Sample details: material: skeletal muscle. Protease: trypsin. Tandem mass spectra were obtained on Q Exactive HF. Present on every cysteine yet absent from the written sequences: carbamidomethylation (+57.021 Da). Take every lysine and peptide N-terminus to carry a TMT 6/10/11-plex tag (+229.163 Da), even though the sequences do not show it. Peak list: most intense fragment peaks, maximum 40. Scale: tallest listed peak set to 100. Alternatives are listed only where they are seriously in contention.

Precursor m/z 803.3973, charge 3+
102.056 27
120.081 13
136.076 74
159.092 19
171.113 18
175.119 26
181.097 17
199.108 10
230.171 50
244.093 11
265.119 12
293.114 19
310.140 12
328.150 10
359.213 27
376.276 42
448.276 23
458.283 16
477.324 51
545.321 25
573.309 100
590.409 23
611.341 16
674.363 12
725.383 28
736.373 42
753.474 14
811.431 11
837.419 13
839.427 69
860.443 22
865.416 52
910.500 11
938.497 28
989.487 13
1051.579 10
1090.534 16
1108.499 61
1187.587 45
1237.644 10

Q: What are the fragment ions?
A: {"y(1)": 175.12, "y(4)": 545.32, "y(5)": 674.36, "y(6)": 860.44, "y(7)": 989.49, "y(8)": 1090.53, "y(9)": 1187.59, "b(1)": 359.21, "b(2)": 458.28, "b(3)": 573.31, "b(4)": 736.37, "b(5)": 865.42, "b(8)": 1108.50, "a(5)": 837.42, "PT-CO internal": 171.11, "PT-H2O internal": 181.10, "PT internal": 199.11, "AGD internal": 244.09, "YE-CO internal": 265.12, "YE internal": 293.11, "PTE-H2O internal": 310.14, "PTE internal": 328.15, "immonium E": 102.06, "immonium Y": 136.08, "immonium W": 159.09, "cleaved tag": 230.17}

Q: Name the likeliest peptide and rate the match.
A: EVDYEAGDIPTEWEAWIR
Probability: 99%
Lower-ranked matches: none

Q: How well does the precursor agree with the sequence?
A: That is an error of +6.9 ppm, since the calculated m/z is 803.3918.